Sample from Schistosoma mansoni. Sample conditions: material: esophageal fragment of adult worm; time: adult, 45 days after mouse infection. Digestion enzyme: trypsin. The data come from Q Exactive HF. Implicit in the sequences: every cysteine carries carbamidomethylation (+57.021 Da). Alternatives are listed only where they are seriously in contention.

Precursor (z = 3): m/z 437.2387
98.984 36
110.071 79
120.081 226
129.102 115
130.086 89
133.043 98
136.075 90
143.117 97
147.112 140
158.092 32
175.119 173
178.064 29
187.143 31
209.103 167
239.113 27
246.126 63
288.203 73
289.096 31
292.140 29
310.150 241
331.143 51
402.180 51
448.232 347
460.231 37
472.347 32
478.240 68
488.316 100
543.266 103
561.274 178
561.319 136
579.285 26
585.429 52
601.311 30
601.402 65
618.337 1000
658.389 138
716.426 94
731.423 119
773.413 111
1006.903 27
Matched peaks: 175.12: y1 +R | 288.20: y2 +L | 448.23: y3 +C | 561.32: y4 +L | 618.34: y5 +G | 731.42: y6 +L | 209.10: b2 +AH | 310.15: b3 +T | 478.24: b5 +PA | 579.29: b6 +T | 158.09: y1-NH3 | 601.31: y5-NH3 | 292.14: b3-H2O | 460.23: b5-H2O | 561.27: b6-H2O | 239.11: int HT | 331.14: int GLC | 110.07: immonium H | 133.04: immonium C(cam)
Proposed peptide: AHTPATLGLCLR (0.99)
Theoretical neutral mass: 1308.6972 Da
Precursor error: -2.3 ppm
Bonds covered: 9 of 11
Precursor neutral mass: 1308.694 Da
Residues whose order the peaks leave open: A1-H2, P4-A5